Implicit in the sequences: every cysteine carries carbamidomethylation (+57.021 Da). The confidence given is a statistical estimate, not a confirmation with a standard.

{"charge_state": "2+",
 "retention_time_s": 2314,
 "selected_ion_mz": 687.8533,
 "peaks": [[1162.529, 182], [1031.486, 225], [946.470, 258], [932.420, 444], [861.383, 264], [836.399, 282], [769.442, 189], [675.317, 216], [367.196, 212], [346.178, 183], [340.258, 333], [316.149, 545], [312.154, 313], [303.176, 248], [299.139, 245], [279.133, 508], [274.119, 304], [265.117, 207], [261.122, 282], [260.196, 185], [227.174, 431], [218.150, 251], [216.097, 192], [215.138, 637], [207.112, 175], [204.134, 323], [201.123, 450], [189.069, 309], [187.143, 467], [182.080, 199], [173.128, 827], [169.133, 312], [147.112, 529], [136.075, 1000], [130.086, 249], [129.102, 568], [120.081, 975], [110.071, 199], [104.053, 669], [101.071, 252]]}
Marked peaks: 101.071 (Imm-Q) | 110.071 (Imm-H) | 129.102 (y1-H2O+) | 130.086 (y1-NH3+) | 136.075 (Imm-Y) | 147.112 (y1+) | 173.128 (a2+) | 201.123 (b2+) | 204.134 (y2+) | 316.149 (b3+) | 367.196 (y3+) | 946.470 (y8+)
Likeliest peptide: SLDLSQNHIYGK - 0.99
Mods: none
Elemental formula: C60H95N17O20
Precursor mass error: -1.4 ppm
Intensity explained: 37%
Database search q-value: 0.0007
Precursor neutral mass: 1373.692 Da
Cleavage: one end was not made by the enzyme
Residues whose order the peaks leave open: S1-L2, S5-I9

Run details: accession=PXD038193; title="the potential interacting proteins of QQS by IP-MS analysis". In terms of species, the sample is from Arabidopsis thaliana. Sample details: material: anthers; time: flower stage 12-15; genotype: QQS overexpression (35S:QQS-Flag); extract: anti-FLAG immunoprecipitation. Proteins were digested with trypsin. Instrument: LTQ; fragmentation: HCD.